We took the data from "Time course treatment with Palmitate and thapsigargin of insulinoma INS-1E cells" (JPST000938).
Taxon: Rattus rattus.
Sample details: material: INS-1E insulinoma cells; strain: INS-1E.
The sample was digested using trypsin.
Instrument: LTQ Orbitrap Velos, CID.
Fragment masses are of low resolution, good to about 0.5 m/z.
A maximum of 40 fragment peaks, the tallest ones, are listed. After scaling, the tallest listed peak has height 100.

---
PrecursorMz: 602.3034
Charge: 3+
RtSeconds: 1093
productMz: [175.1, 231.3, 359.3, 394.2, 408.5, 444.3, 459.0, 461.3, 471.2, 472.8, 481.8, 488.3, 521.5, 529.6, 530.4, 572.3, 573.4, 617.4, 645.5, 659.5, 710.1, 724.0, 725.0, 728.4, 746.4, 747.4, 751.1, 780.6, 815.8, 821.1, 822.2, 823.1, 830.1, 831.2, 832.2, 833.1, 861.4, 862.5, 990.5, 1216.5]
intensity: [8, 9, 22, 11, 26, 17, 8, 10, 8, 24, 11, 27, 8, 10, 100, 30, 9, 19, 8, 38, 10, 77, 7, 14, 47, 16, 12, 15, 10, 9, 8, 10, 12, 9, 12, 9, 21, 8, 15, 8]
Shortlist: {"(+304.21)-RQPEEDEEELAR": "confident"}
Formula: C67[13C]7H121N22[15N]O29
Precursor error: -1.2 ppm
From protein: AP-3 complex subunit delta-1 (Ap3d1, F7F0K5)
Observed mass: 1803.888 Da
Order not shown by the fragments: P3-E4
Ions assigned:
mz,ion
175.1,y1
231.3,b1++
359.3,y3
408.5,b4++
461.3,b1
471.2,y4-NH3
472.8,b5++
488.3,y4
521.5,b6-H2O++
530.4,b6++
572.3,b2-NH3
573.4,b2-NH3 iso1
617.4,y5
659.5,b8++
724.0,b9++
728.4,y6-H2O
746.4,y6
747.4,y6 iso1
780.6,b10++
815.8,b11++
861.4,y7
862.5,y7 iso1
990.5,y8
1216.5,y10